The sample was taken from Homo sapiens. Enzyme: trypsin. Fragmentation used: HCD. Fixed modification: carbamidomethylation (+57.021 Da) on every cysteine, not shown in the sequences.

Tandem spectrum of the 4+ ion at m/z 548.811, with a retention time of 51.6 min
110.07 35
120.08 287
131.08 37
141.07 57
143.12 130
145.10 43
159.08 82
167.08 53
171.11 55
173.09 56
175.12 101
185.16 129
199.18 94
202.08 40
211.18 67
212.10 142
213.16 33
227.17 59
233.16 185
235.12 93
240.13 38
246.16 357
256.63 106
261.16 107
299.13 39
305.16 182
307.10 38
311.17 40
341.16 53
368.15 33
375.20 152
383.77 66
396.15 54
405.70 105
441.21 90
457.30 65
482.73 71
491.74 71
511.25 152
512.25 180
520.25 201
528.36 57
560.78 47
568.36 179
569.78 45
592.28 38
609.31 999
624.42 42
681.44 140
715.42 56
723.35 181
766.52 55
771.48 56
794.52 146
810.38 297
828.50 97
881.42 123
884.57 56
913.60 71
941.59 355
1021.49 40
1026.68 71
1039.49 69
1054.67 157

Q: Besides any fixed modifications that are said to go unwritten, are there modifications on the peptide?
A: No, none to report.

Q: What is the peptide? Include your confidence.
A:
#1 GLQLRLLFLVGTASNPHEAR - 99%

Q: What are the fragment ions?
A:
- 609.31: y5
- 246.16: y2
- 941.59: b8
- 810.38: y7
- 120.08: imm. F
- 520.25: y10^2
- 233.16: internal LF-CO
- 305.16: y5^2
- 723.35: y6
- 512.25: y4
- 568.36: b5
- 1054.67: b9
- 375.20: y3
- 511.25: y10-H2O^2
- 794.52: b7
- 212.10: internal NP
- 681.44: b6
- 143.12: a2
- 185.16: internal LV-CO
- 881.42: y8
- 261.16: internal LF
- 256.63: y4^2
- 405.70: y7^2
- 175.12: y1
- 199.18: internal LL-CO
- 235.12: internal PH
- 441.21: y8^2
- 159.08: internal GT
- 482.73: y9-H2O^2
- 913.60: a8
- 491.74: y9^2
- 1026.68: a9
- 1039.49: y10
- 227.17: internal LL
- 141.07: internal GT-H2O
- 173.09: internal TA
- 766.52: a7
- 171.11: b2
- 560.78: y11-H2O^2
- 569.78: y11^2
- 145.10: internal TA-CO
- 202.08: internal SN
- 299.13: internal SNP
- 592.28: y5-NH3
- 131.08: internal GT-CO
- 110.07: imm. H
- 213.16: internal LV

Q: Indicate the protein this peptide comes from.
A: N-acetyllactosaminide beta-1,3-N-acetylglucosaminyltransferase 3 (B3GNT3, Q9Y2A9), residues 138 to 157.

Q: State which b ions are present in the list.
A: b2, b5, b6, b7, b8 and b9.